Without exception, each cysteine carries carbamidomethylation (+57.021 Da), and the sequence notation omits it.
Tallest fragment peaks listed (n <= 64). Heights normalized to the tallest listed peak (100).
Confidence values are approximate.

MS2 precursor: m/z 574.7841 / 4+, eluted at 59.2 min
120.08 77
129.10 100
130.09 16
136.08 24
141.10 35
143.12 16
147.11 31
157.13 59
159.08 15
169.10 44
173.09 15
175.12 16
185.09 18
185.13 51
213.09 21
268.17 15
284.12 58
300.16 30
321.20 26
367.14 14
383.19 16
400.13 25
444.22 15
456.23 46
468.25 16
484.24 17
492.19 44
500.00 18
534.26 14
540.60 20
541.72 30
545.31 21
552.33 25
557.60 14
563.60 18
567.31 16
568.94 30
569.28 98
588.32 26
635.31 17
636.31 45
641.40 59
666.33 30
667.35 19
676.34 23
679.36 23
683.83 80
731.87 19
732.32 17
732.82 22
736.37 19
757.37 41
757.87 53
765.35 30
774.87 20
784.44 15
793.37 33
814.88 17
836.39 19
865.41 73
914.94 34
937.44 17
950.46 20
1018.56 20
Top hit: LADPAVTDFPAGKGYPCKTCK, 0.99
Theoretical neutral mass: 2295.1028 Da; Matched intensity: 51%; Bond coverage: 11 of 20; Measured neutral mass: 2295.107 Da
Peak assignments: {"129.10": "y1-H2O+", "683.83": "y12++", "120.08": "imm F", "865.41": "y15++", "157.13": "a2+", "284.12": "int(ADP)", "757.87": "y13++ isotope", "185.13": "b2+", "456.23": "y12+++", "757.37": "y13++", "914.94": "y16++", "793.37": "y6+", "147.11": "y1+", "300.16": "b3+", "666.33": "y18+++", "136.08": "imm Y", "950.46": "y17++", "500.00": "y18++++", "814.88": "y14++", "635.31": "y11++", "484.24": "int(PAVTD)", "130.09": "y1-NH3+", "468.25": "b5+", "383.19": "int(DPAV)", "567.31": "b6+", "268.17": "int(PAV)"}

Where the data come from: Organism of origin: Homo sapiens. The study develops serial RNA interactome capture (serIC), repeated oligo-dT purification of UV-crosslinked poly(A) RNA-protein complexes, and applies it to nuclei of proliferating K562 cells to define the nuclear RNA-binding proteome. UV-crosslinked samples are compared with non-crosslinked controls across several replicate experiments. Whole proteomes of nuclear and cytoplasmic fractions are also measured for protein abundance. The sample: strain: K562; material: cytoplasmic fraction; extract: total protein; method: nanoLC-MS/MS Q Exactive Plus, data-dependent. Digestion enzyme: trypsin. Peptides were fragmented with HCD.